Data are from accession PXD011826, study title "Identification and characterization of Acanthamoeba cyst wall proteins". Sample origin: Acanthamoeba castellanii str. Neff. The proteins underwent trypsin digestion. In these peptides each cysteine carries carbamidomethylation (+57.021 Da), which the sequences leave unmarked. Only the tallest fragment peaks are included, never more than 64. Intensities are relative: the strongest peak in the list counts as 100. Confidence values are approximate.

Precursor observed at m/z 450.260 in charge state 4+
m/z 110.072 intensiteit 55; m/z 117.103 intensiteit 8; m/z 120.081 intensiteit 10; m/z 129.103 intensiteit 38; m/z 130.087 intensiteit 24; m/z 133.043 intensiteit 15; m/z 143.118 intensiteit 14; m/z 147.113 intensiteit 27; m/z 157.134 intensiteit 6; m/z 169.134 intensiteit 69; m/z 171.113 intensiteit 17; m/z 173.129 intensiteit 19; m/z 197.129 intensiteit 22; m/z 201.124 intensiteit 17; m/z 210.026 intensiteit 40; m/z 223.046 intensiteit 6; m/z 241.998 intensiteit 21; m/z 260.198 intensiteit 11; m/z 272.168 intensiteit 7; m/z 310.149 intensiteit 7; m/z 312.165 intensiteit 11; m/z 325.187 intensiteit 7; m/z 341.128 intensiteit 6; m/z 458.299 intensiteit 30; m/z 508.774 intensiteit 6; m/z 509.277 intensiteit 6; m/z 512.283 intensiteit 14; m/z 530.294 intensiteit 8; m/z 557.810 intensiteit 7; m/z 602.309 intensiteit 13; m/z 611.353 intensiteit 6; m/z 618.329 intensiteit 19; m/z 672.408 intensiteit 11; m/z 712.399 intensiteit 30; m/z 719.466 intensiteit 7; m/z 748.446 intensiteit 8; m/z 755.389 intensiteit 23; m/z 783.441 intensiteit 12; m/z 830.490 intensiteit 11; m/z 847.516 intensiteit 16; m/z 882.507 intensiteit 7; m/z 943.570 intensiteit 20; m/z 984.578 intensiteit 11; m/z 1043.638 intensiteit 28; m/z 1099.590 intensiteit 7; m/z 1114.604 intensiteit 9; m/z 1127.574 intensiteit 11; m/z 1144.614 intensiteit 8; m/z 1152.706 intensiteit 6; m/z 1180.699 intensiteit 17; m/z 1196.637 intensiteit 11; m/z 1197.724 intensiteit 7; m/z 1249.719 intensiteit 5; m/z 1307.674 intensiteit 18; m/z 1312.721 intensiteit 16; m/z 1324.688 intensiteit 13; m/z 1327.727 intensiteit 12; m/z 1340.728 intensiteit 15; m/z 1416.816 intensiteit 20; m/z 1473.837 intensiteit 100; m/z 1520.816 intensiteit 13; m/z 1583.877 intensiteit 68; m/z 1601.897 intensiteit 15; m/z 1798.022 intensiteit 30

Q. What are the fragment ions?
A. 110.072 (imm. H); 129.103 (y1-H2O); 130.087 (y1-NH3); 133.043 (imm. C(cam)); 147.113 (y1); 169.134 (a2); 197.129 (b2); 260.198 (y2); 325.187 (b3); 458.299 (y4); 618.329 (y5); 748.446 (b7); 755.389 (y6); 1043.638 (b10); 1152.706 (a11); 1180.699 (b11); 1340.728 (b12); 1416.816 (y12); 1473.837 (y13); 1520.816 (b14-H2O); 1583.877 (y14-H2O); 1601.897 (y14); 1798.022 (precursor)

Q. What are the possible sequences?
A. {"PVQGPLRPVVHCPTIK": "98%"}

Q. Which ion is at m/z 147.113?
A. m/z 147.113 represents y1, namely the last residue (K), charge 1+.

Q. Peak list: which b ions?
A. b2, b3, b7, b10, b11 and b12.

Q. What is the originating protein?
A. 60S ribosomal protein L13 (ACA1_059460, L8GVI2), residues 49 to 64.

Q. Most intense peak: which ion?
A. The signal at m/z 1473.837 corresponds to y13, namely the last 13 residues (GPLRPVVHCPTIK), charge 1+.